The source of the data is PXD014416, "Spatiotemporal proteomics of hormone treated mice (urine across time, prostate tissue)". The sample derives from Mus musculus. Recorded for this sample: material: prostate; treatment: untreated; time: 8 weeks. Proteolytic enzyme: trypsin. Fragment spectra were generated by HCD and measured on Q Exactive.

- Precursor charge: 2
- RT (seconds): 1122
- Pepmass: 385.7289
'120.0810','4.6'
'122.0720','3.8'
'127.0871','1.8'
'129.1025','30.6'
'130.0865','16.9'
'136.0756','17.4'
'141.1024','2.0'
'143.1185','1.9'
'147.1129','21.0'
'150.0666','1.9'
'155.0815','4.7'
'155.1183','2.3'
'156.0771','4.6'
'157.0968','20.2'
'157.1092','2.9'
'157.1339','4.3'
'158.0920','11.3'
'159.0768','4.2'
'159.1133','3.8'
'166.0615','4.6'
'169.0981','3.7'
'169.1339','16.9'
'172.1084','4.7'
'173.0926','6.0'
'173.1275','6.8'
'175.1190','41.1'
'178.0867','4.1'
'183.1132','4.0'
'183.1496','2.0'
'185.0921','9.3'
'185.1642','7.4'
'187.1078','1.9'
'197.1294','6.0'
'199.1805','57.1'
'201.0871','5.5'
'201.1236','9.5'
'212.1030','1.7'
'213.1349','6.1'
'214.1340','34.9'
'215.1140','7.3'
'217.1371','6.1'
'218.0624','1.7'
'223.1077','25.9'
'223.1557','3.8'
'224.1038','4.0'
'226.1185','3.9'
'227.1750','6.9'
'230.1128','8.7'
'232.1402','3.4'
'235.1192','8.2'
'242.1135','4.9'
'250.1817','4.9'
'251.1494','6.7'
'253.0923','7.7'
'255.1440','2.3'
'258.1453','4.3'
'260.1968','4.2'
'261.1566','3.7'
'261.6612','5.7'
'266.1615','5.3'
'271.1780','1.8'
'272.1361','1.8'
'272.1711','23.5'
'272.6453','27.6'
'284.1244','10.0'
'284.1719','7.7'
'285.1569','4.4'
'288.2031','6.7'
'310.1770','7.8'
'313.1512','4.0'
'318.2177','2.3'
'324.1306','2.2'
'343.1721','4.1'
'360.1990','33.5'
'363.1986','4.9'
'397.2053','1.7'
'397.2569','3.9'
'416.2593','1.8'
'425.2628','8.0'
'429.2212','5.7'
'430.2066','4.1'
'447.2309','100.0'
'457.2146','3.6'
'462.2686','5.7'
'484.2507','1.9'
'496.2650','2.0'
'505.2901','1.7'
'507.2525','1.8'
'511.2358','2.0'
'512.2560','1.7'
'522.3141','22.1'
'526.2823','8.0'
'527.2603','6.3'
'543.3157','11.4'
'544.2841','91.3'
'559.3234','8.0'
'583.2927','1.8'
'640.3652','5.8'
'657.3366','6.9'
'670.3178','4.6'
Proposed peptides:
* LIPSGAGR (fairly high, 95%)
Elemental formula: C33H59N11O10
Monoisotopic mass: 769.4446 Da
Error: -1.8 ppm
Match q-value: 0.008
Protein: Prenylated Rab acceptor protein 1 (Rabac1, Q9Z0S9)
Order not shown by the fragments: G5-A6
Fragment assignments: 447.23 -> y5+ | 544.28 -> y6+ | 199.18 -> a2+ | 175.12 -> y1+ | 360.20 -> y4+ | 272.65 -> y6++ | 157.10 -> internal PS-CO | 158.09 -> y1-NH3+ | 185.09 -> internal PS | 215.11 -> y2-NH3+ | 227.18 -> b2+ | 527.26 -> y6-NH3+ | 429.22 -> y5-H2O+ | 242.11 -> internal PSG | 343.17 -> y4-NH3+ | 430.21 -> y5-NH3+ | 313.15 -> internal PSGA | 224.10 -> internal PSG-H2O | 232.14 -> y2+ | 157.11 -> y1-H2O+